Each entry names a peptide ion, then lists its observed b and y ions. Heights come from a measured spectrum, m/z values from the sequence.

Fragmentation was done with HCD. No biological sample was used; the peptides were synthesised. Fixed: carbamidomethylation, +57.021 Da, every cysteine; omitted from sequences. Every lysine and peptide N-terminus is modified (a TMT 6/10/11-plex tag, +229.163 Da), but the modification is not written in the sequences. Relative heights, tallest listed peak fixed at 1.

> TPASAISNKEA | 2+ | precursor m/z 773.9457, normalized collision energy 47
<peaks>
331.218, 1.00 [b1]
428.271, 0.02 [b2]
499.308, 0.17 [b3]
576.355, 0.20 [y3]
586.340, 0.38 [b4]
657.377, 0.27 [b5]
690.398, 0.15 [y4]
770.461, 0.07 [b6]
777.430, 0.30 [y5]
857.493, 0.04 [b7]
890.514, 0.08 [y6]
961.552, 0.03 [y7]
971.536, 0.04 [b8]
1048.584, 0.06 [y8]
1119.621, 0.03 [y9]
1216.673, 0.08 [y10]
</peaks>

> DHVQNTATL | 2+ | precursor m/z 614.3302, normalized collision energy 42
<peaks>
132.102, 0.04 [y1]
233.150, 0.11 [y2]
345.197, 0.27 [b1]
355.195, 0.42 [b4(2+)]
412.217, 0.24 [b5(2+)]
462.740, 0.05 [b6(2+)]
482.256, 1.00 [b2]
581.324, 0.48 [b3]
709.383, 0.12 [b4]
823.426, 0.05 [b5]
</peaks>

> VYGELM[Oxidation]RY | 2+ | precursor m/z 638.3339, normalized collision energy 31
<peaks>
182.081, 0.06 [y1]
329.239, 0.44 [b1]
338.182, 0.08 [y2]
492.302, 0.19 [b2]
547.797, 0.17 [b7(2+)]
549.323, 0.12 [b3]
678.366, 1.00 [b4]
784.366, 0.10 [y6]
791.450, 0.58 [b5]
938.485, 0.11 [b6]
947.429, 0.19 [y7]
</peaks>

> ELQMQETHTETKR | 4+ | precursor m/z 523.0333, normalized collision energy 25
<peaks>
175.119, 0.03 [y1]
317.216, 0.05 [y3(2+)]
334.196, 0.06 [y6(3+)]
359.213, 0.06 [b1]
367.879, 0.12 [y7(3+)]
381.737, 0.02 [y4(2+)]
410.893, 0.04 [y8(3+)]
432.261, 0.14 [y5(2+)]
453.579, 0.07 [y9(3+)]
472.297, 0.25 [b2]
497.259, 0.17 [y10(3+)]
500.790, 0.33 [y6(2+)]
539.945, 0.01 [y11(3+)]
551.314, 0.59 [y7(2+)]
577.640, 0.01 [y12(3+)]
600.355, 0.80 [b3]
613.805, 0.02 [b8(2+)]
615.836, 1.00 [y8(2+)]
639.005, 0.05 [b12(3+)]
679.865, 0.65 [y9(2+)]
728.851, 0.03 [b10(2+)]
731.396, 0.24 [b4]
745.385, 0.37 [y10(2+)]
859.455, 0.05 [b5]
988.497, 0.04 [b6]
1089.545, 0.02 [b7]
</peaks>

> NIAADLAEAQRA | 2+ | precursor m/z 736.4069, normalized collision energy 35
<peaks>
246.156, 0.06 [y2]
344.213, 0.81 [b1]
374.215, 0.13 [y3]
445.252, 0.47 [y4]
457.297, 0.50 [b2]
528.334, 0.36 [b3]
574.294, 0.06 [y5]
599.371, 0.15 [b4]
645.331, 0.10 [y6]
691.883, 0.18 [b11(2+)]
714.398, 1.00 [b5]
758.416, 0.94 [y7]
827.482, 0.33 [b6]
873.442, 0.18 [y8]
898.520, 0.25 [b7]
944.480, 0.23 [y9]
1015.517, 0.42 [y10]
1027.562, 0.24 [b8]
1098.599, 0.09 [b9]
1128.601, 0.23 [y11]
1226.658, 0.04 [b10]
</peaks>

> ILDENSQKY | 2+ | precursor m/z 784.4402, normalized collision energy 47
<peaks>
343.254, 0.85 [b1]
456.338, 0.30 [b2]
539.339, 0.27 [y2]
571.365, 1.00 [b3]
667.398, 0.08 [y3]
700.408, 0.29 [b4]
754.430, 0.09 [y4]
814.451, 0.21 [b5]
868.473, 0.06 [y5]
901.483, 0.08 [b6]
1029.541, 0.05 [b7]
</peaks>

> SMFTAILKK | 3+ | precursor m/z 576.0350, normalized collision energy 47
<peaks>
317.202, 0.44 [b1]
367.270, 0.04 [y2(2+)]
376.276, 1.00 [y1]
448.243, 0.42 [b2]
480.355, 0.06 [y4(2+)]
515.873, 0.04 [y5(2+)]
566.397, 0.04 [y6(2+)]
595.311, 0.29 [b3]
696.359, 0.40 [b4]
733.534, 0.11 [y2]
767.396, 0.48 [b5]
846.618, 0.10 [y3]
880.480, 0.25 [b6]
959.702, 0.04 [y4]
993.564, 0.11 [b7]
</peaks>

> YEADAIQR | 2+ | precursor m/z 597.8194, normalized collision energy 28
<peaks>
175.119, 0.28 [y1]
303.178, 0.03 [y2]
393.234, 0.09 [b1]
416.262, 0.02 [y3]
487.299, 1.00 [y4]
522.276, 0.11 [b2]
593.313, 0.03 [b3]
602.326, 0.03 [y5]
673.363, 0.10 [y6]
708.340, 0.75 [b4]
779.377, 0.15 [b5]
802.405, 0.07 [y7]
892.461, 0.16 [b6]
1020.520, 0.11 [b7]
</peaks>

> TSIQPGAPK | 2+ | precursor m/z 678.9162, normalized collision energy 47
<peaks>
331.218, 0.39 [b1]
376.276, 0.22 [y1]
418.250, 0.80 [b2]
473.328, 1.00 [y2]
531.334, 0.34 [b3]
544.366, 0.08 [y3]
601.387, 0.12 [y4]
659.393, 0.31 [b4]
698.440, 0.34 [y5]
813.467, 0.09 [b6]
884.504, 0.02 [b7]
</peaks>

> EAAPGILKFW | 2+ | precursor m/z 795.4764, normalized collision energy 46
<peaks>
205.097, 0.02 [y1]
352.166, 0.02 [y2]
359.213, 0.95 [b1]
430.250, 1.00 [b2]
501.287, 0.70 [b3]
598.340, 0.06 [b4]
619.897, 0.03 [b8(2+)]
655.361, 0.37 [b5]
709.423, 0.12 [y3]
768.445, 0.16 [b6]
822.508, 0.08 [y4]
881.529, 0.05 [b7]
935.592, 0.02 [y5]
992.613, 0.02 [y6]
1089.666, 0.07 [y7]
1160.703, 0.01 [y8]
</peaks>